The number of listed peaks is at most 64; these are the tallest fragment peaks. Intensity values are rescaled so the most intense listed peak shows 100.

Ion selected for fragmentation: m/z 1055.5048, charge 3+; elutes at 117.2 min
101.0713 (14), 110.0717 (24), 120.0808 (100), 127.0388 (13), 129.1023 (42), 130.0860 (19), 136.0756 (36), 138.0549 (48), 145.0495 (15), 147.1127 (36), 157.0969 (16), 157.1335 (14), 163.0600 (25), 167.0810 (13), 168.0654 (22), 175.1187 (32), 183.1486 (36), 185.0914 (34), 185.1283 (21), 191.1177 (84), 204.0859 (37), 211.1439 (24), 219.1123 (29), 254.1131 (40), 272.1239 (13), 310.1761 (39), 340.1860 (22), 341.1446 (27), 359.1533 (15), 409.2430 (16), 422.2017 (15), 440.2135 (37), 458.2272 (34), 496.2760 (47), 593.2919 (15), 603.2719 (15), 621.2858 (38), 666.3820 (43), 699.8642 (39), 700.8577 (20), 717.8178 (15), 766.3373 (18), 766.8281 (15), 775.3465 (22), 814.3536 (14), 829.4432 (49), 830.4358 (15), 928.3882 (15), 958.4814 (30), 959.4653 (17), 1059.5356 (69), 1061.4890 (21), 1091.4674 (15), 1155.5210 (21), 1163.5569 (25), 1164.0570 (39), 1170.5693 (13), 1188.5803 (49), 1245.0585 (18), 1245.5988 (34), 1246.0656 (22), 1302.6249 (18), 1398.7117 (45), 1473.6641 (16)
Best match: AFPSSSVYPTKDEENNPLETEYGLSVYK (90%)
Chemical formula: C142H210N32O50; Mass error: +1.6 ppm; Explained intensity: 62%; Species: Homo sapiens; Observed mass: 3163.493 Da
Peak identities: 120.0808 -> Imm-F, 129.1023 -> y1-H2O, 130.0860 -> y1-NH3, 136.0756 -> Imm-Y, 147.1127 -> y1, 157.0969 -> int(PS-CO), 167.0810 -> int(PS-H2O), 183.1486 -> int(PL-CO), 185.0914 -> int(PS), 191.1177 -> a2, 211.1439 -> int(PL), 219.1123 -> b2, 254.1131 -> int(PSS-H2O), 272.1239 -> int(PSS), 310.1761 -> y2, 340.1860 -> int(PLE), 359.1533 -> int(PSSS), 409.2430 -> y3, 458.2272 -> int(PSSSV), 496.2760 -> y4, 621.2858 -> int(PSSSVY), 666.3820 -> y6, 699.8642 -> y12 2+, 829.4432 -> y7, 958.4814 -> y8, 1059.5356 -> y9, 1163.5569 -> y20 2+, 1164.0570 -> y20 2+ isotope, 1170.5693 -> y10-H2O, 1188.5803 -> y10, 1398.7117 -> y12

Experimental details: The sample originates from Homo sapiens. Fragmented using HCD.